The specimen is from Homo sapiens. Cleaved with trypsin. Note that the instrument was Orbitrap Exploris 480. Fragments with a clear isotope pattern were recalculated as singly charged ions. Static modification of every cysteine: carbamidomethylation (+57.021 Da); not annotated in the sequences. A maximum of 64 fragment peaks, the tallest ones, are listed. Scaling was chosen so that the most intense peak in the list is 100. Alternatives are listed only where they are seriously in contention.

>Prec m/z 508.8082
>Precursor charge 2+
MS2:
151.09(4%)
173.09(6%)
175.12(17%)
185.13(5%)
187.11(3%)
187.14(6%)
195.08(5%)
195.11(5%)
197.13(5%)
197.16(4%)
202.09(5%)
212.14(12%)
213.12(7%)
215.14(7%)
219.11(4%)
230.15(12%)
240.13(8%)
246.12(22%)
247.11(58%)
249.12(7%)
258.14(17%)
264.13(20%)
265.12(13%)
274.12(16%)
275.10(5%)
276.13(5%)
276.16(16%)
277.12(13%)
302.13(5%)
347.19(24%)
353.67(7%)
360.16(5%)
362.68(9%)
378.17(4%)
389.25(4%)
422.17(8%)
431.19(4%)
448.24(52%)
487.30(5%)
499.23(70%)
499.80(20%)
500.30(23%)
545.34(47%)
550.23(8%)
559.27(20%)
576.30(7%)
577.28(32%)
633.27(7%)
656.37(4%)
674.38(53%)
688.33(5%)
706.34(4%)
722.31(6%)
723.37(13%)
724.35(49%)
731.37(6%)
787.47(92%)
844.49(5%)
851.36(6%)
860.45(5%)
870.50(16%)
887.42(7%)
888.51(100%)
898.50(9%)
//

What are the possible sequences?
KTLEGVITR (prob. 99%)

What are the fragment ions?
175.12	y1
212.14	b2-H2O
213.12	b2-NH3
230.15	b2
389.25	y3
499.80	prec-H2O++
500.30	prec-NH3++
545.34	y5
656.37	y6-H2O
674.38	y6
787.47	y7
870.50	y8-H2O
888.51	y8

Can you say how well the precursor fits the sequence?
Calculated m/z 508.8086 implies an error of -0.7 ppm.

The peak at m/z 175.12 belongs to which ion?
m/z 175.12 is identified as y1, representing the last residue (R), charge 1+.

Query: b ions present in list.
b2.

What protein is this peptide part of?
DNA repair protein RAD50 (RAD50, Q92878), residues 112 to 120.